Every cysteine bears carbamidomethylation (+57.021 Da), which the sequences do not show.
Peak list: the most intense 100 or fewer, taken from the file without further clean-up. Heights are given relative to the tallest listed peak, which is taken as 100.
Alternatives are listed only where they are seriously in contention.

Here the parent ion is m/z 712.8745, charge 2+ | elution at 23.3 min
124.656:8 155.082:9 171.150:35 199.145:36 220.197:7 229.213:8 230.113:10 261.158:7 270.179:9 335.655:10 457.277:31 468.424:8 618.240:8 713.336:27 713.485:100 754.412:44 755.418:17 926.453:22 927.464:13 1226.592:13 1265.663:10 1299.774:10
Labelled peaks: 171.150 a2+, 199.145 b2+, 230.113 TQ internal, 261.158 y2+, 270.179 b3+, 457.277 y4+, 754.412 y7+, 755.418 y7+ 13C, 926.453 y9+, 927.464 y9+ 13C, 1226.592 y12+
Sequence: VVATQGDPEAPVNK (prob. 0.90)
Modifications: none | Molecular formula: C61H101N17O22 | Explained intensity: 54% | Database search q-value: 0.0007 | Neutral mass: 1423.734 Da

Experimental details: Proteomic comparison of mechanical injury-induced cysts and early stolons of the immortal jellyfish Turritopsis sp., focusing on extracellular signal sensing and translation initiation. Three biological replicates of each stage were analysed label-free. Experimental condition: organism: Turritopsis sp; material: early stolon; treatment: mechanical injury. Digestion enzyme: trypsin. Instrument: LTQ Orbitrap, HCD.